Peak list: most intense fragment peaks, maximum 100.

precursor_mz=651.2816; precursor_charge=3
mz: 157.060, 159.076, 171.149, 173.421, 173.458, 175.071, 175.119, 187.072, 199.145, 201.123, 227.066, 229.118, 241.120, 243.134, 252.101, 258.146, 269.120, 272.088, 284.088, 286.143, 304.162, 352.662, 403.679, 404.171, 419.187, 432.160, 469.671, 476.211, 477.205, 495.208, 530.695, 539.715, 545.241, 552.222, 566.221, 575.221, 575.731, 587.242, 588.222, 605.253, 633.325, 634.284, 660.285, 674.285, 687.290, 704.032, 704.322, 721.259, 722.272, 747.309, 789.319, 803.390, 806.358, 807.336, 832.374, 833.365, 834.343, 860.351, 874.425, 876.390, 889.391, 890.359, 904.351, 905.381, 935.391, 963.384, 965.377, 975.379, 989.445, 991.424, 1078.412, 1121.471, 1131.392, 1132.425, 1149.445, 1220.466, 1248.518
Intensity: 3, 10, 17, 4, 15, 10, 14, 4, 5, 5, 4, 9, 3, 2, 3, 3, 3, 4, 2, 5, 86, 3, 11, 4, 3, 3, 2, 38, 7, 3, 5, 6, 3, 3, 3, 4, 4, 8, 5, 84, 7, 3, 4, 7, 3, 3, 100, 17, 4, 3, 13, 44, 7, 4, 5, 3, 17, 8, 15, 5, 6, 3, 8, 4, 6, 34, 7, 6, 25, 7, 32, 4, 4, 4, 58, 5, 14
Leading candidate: SSDC[Carbamidomethyl]RDLEN[Deamidated]AVVEGDER, probability 0.99
Monoisotopic mass: 1950.8225 Da | Error: +0.2 ppm | Matched intensity: 77% | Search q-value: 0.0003 | Species: Fusobacterium nucleatum | Precursor neutral mass: 1950.823 Da | Order not fixed by the main ion series: D3-D6
Peak identities:
- 175.119: y1+
- 304.162: y2+
- 419.187: y3+
- 476.211: y4+
- 605.253: y5+
- 704.322: y6+
- 352.662: y6++
- 803.390: y7+
- 874.425: y8+
- 989.445: y9+
- 889.391: y15++
- 175.071: b2+
- 721.259: b6+
- 834.343: b7+
- 963.384: b8+
- 1078.412: b9+
- 539.715: b9++
- 1149.445: b10+
- 575.221: b10++
- 1248.518: b11+
- 587.242: y5-H2O+
- 687.290: y6-NH3+
- 157.060: b2-H2O+
- 272.088: b3-H2O+
- 588.222: b5-H2O+
- 1132.425: b10-NH3+
- 566.221: b10-H2O++
- 935.391: a8+
- 159.076: int. N[Deamidated]A-CO
- 171.149: int. VV-CO
- 187.072: int. N[Deamidated]A
- 199.145: int. VV
- 201.123: int. DL-CO
- 229.118: int. DL
- 243.134: int. LE

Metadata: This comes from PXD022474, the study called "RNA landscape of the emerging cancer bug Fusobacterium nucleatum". Sampled organism(s): Fusobacterium nucleatum subsp. nucleatum ATCC 23726. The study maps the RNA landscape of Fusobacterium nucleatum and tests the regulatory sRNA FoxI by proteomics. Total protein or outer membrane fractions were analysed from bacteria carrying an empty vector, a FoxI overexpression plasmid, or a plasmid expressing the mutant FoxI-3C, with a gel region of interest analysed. Recorded for this sample: strain: ATCC 23726. Digested with trypsin. Tandem mass spectra were obtained on Orbitrap Fusion by means of HCD fragmentation.